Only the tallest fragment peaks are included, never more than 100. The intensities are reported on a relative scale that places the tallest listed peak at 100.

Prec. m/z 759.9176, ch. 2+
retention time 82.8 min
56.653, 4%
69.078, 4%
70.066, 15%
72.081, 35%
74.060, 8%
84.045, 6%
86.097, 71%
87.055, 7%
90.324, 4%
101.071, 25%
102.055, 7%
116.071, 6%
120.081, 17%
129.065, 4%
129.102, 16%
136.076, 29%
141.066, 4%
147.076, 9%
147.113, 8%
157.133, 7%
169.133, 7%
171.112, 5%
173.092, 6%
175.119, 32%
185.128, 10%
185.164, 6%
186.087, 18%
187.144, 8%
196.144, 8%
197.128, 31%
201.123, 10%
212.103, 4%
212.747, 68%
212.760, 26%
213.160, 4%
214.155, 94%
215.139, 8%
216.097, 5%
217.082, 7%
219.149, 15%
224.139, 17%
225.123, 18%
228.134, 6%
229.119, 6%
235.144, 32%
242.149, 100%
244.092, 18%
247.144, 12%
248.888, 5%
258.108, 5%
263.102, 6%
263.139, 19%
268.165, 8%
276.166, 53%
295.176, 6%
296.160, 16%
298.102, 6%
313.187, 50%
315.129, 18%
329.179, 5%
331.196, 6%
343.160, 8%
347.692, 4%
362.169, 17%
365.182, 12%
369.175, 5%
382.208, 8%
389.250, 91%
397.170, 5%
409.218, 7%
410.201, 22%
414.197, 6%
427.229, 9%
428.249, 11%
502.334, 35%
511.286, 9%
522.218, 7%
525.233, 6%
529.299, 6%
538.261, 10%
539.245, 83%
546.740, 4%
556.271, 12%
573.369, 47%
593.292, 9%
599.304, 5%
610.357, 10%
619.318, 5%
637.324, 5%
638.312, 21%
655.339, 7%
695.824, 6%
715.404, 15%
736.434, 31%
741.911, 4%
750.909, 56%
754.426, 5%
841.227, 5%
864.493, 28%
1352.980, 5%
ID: QLANEVQYAIITR
ID confidence: confident
Modified residues: none; Molecular formula: C67H111N19O21; Calculated mass: 1517.8202 Da; Matched intensity: 70%; Bond coverage: 11 of 12; Stretches of unproven order: Q1-L2
Interpreted peaks: 175.12: y1, 276.17: y2, 389.25: y3, 502.33: y4, 573.37: y5, 736.43: y6, 864.49: y7, 242.15: b2, 313.19: b3, 427.23: b4, 556.27: b5, 655.34: b6, 224.14: b2-18, 225.12: b2-17, 295.18: b3-18, 296.16: b3-17, 409.22: b4-18, 410.20: b4-17, 538.26: b5-18, 539.25: b5-17, 637.32: b6-18, 638.31: b6-17, 101.07: a1, 214.16: a2, 750.91: prec-18^2+, 157.13: internal LA-28, 185.13: internal LA, 186.09: internal AN, 187.14: internal IT-28, 197.13: internal IT-18, 201.12: internal EV-28, 215.14: internal IT, 216.10: internal NE-28, 228.13: internal VQ, 229.12: internal EV, 244.09: internal NE, 315.13: internal ANE, 343.16: internal NEV, 414.20: internal ANEV, 72.08: immonium V, 74.06: immonium T, 84.05: immonium E-18, 86.10: immonium L/I, 87.06: immonium N, 102.06: immonium E, 136.08: immonium Y

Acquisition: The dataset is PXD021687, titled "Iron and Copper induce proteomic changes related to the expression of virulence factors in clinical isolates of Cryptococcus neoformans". Organism(s): Cryptococcus neoformans VNI. Recorded for this sample: strain: clinical isolate 2807 (VNI); material: cytoplasmic protein extract of yeast cells; medium: minimal medium. enzyme=trypsin. Spectra were acquired on Q Exactive HF.